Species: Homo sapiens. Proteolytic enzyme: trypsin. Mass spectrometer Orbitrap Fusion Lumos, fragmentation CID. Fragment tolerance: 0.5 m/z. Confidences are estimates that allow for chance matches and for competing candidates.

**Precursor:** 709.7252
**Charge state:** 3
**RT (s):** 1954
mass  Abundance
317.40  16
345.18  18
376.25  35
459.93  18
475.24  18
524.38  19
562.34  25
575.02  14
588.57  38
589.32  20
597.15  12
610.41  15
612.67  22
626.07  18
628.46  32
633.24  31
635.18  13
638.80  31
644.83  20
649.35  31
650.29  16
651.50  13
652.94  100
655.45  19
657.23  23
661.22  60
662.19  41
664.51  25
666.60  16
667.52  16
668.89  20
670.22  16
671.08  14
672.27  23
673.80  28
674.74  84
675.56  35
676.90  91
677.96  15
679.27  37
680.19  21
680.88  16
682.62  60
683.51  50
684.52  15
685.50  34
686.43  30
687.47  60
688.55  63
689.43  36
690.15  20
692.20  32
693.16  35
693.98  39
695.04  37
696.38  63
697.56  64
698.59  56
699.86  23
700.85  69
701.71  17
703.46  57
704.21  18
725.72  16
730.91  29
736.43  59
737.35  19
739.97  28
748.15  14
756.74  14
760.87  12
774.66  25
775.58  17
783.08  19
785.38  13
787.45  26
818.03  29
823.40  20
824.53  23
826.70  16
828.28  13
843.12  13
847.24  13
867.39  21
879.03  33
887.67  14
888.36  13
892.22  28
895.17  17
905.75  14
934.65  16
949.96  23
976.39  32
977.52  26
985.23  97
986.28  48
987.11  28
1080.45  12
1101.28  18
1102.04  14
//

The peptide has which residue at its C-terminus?
K = lysine.

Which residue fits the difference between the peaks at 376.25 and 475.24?
The spacing comes out at 98.99. That corresponds to valine (V), residue mass 99.07.

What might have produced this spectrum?
- [TMT6plex]-DK[TMT6plex]SEEEQSSSSVK[TMT6plex], probability 99%

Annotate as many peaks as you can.
ion	m/z
b1	345.18
y1	376.25
b4 2+	459.93
y2	475.24
b5 2+	524.38
y3	562.34
y4	649.35
y4 M+1	650.29
b7 2+	652.94
b8 2+	696.38
y5	736.43
y5 M+1	737.35
b9 2+	739.97
y6	823.40
y12 2+	892.22
y8	1080.45

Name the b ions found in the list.
b1, b4, b5, b7, b8 and b9.

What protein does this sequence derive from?
Heterogeneous nuclear ribonucleoproteins C1/C2 (HNRNPC, P07910), residues 231 to 243.

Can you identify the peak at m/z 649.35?
Identity of m/z 649.35: y4 - the last 4 residues (SSVK), charge 1+.